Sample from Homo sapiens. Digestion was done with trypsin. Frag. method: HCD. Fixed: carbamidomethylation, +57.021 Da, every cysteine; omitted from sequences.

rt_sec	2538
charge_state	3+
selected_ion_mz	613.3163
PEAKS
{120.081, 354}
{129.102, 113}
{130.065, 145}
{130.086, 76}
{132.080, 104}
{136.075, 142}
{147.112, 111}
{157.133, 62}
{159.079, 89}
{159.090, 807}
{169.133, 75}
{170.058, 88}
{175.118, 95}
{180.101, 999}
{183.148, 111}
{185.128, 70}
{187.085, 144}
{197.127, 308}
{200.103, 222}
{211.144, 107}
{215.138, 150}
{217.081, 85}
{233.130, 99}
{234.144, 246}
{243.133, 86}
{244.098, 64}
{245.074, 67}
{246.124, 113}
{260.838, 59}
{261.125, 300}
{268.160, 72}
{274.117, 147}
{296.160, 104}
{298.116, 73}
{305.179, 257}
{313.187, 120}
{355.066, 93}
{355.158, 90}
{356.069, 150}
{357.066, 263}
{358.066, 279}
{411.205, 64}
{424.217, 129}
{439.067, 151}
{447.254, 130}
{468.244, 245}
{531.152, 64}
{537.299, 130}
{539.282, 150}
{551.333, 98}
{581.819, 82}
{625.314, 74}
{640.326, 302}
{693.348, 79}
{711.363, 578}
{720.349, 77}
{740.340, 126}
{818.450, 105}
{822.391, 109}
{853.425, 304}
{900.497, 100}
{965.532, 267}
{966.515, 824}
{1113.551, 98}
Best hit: EIAQLAVSWQATAYASK with an M+1 precursor - 0.90
Theoretical neutral mass: 1835.9418 Da | Share of listed intensity explained: 35% | Bond coverage: 8 of 16 | Source protein: ATPase family AAA domain-containing protein 3B (ATAD3B, Q5T9A4) | Protein positions: 529-545 | Neutral mass: 1836.927 Da (M+1 peak)
Interpreted peaks: 129.102: y1-H2O, 130.086: y1-NH3, 136.075: immonium Y, 147.112: y1, 159.090: immonium W, 215.138: a2, 234.144: y2, 243.133: b2, 296.160: b3-H2O, 305.179: y3, 313.187: internal-IAQ, 411.205: y8-H2O 2+, 424.217: b4-H2O, 468.244: y4, 537.299: b5-H2O, 539.282: y5, 640.326: y6, 693.348: y7-H2O, 711.363: y7, 822.391: y8-NH3